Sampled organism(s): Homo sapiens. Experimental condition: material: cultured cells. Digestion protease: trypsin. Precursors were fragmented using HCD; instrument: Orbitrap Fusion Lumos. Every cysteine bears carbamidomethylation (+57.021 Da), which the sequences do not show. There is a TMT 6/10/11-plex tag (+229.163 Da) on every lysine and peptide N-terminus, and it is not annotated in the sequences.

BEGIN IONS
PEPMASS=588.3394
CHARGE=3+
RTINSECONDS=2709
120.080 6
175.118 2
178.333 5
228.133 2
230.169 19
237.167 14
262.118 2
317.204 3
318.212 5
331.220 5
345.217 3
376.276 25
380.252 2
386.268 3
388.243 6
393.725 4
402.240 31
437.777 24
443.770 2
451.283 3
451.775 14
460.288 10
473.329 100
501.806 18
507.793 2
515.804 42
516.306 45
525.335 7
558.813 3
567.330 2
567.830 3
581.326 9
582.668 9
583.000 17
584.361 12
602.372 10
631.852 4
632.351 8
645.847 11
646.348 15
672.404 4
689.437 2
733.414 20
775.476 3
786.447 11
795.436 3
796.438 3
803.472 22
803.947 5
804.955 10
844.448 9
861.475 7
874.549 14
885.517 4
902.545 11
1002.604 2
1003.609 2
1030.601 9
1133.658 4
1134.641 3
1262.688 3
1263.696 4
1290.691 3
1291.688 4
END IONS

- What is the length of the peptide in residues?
  Its length is 11 residues.

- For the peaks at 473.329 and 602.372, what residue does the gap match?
  A gap of 129.043 fits glutamate (E), residue mass 129.043.

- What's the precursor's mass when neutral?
  First m/z − 1.00728, then × 3: 1761.996 Da.

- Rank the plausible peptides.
  RGVFNVQMEPK, 99%

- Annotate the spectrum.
  imm(F) (120.080), int VQ (228.133), cleaved tag (230.169), y2^2+ (237.167), int FN (262.118), b4^2+ (345.217), y1 (376.276), b1 (386.268), b5-NH3^2+ (393.725), b5^2+ (402.240), b6^2+ (451.775), y2 (473.329), b7^2+ (515.804), b7^2+ iso1 (516.306), b3-NH3 (525.335), b8^2+ (581.326), p-NH3^3+ (582.668), p-NH3^3+ iso1 (583.000), y3-H2O (584.361), y3 (602.372), b9^2+ (645.847), b9^2+ iso1 (646.348), b4-NH3 (672.404), b4 (689.437), y4 (733.414), a5 (775.476), b5-NH3 (786.447), b5 (803.472), y5-NH3 (844.448), y5 (861.475), a6 (874.549), b6-NH3 (885.517), b6 (902.545), a7 (1002.604), a7 iso1 (1003.609), b7 (1030.601), a9 (1262.688), a9 iso1 (1263.696), b9 (1290.691), b9 iso1 (1291.688)

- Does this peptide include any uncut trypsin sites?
  Total missed: 1 (after R1).

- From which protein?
  Eukaryotic translation initiation factor 2 subunit 1 (EIF2S1, P05198), residues 266 to 276.